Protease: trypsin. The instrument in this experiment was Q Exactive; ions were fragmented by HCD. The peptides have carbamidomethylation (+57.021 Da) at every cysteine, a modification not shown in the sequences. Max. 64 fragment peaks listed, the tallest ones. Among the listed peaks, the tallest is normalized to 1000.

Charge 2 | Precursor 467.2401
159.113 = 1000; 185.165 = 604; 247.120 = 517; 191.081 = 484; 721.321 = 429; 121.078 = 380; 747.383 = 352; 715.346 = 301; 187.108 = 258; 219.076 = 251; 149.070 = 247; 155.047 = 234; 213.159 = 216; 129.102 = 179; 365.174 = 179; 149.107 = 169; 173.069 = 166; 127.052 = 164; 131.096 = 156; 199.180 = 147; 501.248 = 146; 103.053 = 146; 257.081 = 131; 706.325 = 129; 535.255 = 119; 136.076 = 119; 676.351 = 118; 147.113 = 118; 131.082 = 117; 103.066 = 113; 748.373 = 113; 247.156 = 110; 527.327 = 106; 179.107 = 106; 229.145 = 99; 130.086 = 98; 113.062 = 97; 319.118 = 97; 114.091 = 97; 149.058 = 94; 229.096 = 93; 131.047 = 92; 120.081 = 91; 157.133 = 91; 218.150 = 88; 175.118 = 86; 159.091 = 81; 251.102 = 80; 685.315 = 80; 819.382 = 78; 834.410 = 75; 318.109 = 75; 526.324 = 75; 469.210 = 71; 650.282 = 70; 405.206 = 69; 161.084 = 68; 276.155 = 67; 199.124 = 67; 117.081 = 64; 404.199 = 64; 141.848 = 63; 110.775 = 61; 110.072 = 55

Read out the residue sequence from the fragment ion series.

The precursor m/z of 467.2401 at charge 2+ translates to a neutral mass of 932.466 Da.

Take water plus a proton (19.018) as the start and read the y series from the C-terminus:
y1 147.113: +128.095 = K
y2 218.150: +71.037 = A
y 535.255: +317.105 = a gap that fits M + W (order open)
y 650.282: +115.027 = D
y 721.321: +71.039 = A
y 834.410: +113.089 = L/I
From the last y ion to the whole peptide (MH+): 99.06 = V

These singly charged ions give only part of the sequence: VLAD<317.105>AK. Read L as L or I.

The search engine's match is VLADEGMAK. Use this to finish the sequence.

- EGM: calculated 317.105, observed 317.105
Its calculated mass is 932.464 Da, and the precursor gives 932.466.

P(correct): 99%
Labelled peaks: y1 147.113; y2 218.150; y5 535.255; y6 650.282; y7 721.321; y8 834.410; b2 213.159; y1-H2O 129.102; y1-NH3 130.086; a2 185.165